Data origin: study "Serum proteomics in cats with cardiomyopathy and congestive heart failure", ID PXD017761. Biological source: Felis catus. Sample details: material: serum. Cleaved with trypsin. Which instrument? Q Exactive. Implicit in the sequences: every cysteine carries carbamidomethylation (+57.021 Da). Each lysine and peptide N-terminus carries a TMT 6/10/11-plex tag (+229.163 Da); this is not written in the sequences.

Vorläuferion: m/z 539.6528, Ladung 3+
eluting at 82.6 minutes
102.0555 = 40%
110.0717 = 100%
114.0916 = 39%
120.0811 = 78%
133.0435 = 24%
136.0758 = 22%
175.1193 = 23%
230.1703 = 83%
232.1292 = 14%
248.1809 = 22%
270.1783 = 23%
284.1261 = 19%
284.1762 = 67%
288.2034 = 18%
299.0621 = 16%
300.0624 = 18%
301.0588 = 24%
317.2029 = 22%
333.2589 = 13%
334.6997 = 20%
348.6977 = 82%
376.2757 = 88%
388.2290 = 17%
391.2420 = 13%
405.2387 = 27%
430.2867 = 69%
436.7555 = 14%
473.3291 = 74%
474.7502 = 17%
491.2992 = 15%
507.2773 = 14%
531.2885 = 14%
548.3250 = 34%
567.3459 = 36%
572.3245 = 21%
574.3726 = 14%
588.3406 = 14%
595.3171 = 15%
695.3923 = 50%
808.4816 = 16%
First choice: SLHELFGDKL
Match confidence: secure
PTMs: only the fixed ones
Share of listed intensity explained: 50%
Organism: Felis catus
Fragment annotation: 102.0555 = immonium E | 110.0717 = immonium H | 114.0916 = y(1)-H2O | 120.0811 = immonium F | 230.1703 = whole tag | 284.1762 = b(3)^2 | 317.2029 = b(1) | 348.6977 = b(4)^2 | 405.2387 = b(5)^2 | 430.2867 = b(2) | 567.3459 = b(3) | 808.4816 = y(5)